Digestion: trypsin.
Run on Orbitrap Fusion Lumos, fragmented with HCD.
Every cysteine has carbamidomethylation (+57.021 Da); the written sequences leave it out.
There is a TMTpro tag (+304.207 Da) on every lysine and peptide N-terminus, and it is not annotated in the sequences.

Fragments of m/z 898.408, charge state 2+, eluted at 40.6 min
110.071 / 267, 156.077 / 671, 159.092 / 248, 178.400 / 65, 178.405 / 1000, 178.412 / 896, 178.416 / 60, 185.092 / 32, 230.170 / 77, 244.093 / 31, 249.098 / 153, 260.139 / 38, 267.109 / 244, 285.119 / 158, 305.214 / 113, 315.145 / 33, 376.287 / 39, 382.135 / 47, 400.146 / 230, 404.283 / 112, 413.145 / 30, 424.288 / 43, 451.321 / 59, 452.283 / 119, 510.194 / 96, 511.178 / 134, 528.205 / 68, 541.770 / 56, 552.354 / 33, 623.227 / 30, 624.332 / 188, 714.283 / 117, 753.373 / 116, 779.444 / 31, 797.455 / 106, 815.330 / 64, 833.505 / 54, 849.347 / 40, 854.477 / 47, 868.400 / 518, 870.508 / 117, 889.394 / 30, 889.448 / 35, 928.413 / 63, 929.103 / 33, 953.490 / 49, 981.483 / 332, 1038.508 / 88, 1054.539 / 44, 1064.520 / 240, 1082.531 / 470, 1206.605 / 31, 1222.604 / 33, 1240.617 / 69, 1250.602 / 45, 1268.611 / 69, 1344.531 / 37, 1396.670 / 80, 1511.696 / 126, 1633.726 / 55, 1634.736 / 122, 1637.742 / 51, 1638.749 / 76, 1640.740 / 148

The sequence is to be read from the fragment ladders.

Precursor m/z 898.408, charge 2+, neutral mass 1794.801 Da.

y series, C-terminal end first, starting from the mass of water plus a proton (19.018):
y1 156.077: +137.059 = H
y2 285.119: +129.042 = E
y3 400.146: +115.027 = D
y4 528.205: +128.059 = Q
y5 714.283: +186.078 = W
y6 815.330: +101.047 = T
y7 928.413: +113.083 = L/I
y 1344.531: +416.118 = an open gap
Taking the last y ion from MH+ leaves 451.28 = F with the terminal +304.21

For the b series, read from the N-terminus and start from a proton (1.007):
b1 452.283: +451.276 = F with the terminal +304.21
b3 624.332: +172.049 = a mass that would fit D + G
b4 753.373: +129.041 = E
b5 868.400: +115.027 = D
b6 981.483: +113.083 = L/I
b7 1082.531: +101.048 = T
b8 1268.611: +186.080 = W
b9 1396.670: +128.059 = Q
b10 1511.696: +115.026 = D
b11 1640.740: +129.044 = E
What is left from the last b ion to MH+ less water: 137.06 = H

Combined: F<gap 172.049>EDLTWQDEH. These steps give only the mass of each gap. L stands for leucine or isoleucine, which have the same mass.

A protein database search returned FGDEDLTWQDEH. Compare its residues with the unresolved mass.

The gap of 172.049 is GD, calculated 172.048.
Total: 1794.802 Da calculated, 1794.801 Da from the precursor.

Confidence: confident, 99%
Identified fragments:
m/z 110.071: H immonium
m/z 156.077: y1
m/z 159.092: W immonium
m/z 244.093: internal QD
m/z 267.109: y2-H2O
m/z 285.119: y2
m/z 305.214: whole tag
m/z 315.145: internal WQ
m/z 382.135: y3-H2O
m/z 400.146: y3
m/z 424.288: a1
m/z 452.283: b1
m/z 510.194: y4-H2O
m/z 511.178: y4-NH3
m/z 528.205: y4
m/z 624.332: b3
m/z 714.283: y5
m/z 753.373: b4
m/z 815.330: y6
m/z 868.400: b5
m/z 928.413: y7
m/z 953.490: a6
m/z 981.483: b6
m/z 1054.539: a7
m/z 1064.520: b7-H2O
m/z 1082.531: b7
m/z 1240.617: a8
m/z 1250.602: b8-H2O
m/z 1268.611: b8
m/z 1344.531: y11
m/z 1396.670: b9
m/z 1511.696: b10
m/z 1640.740: b11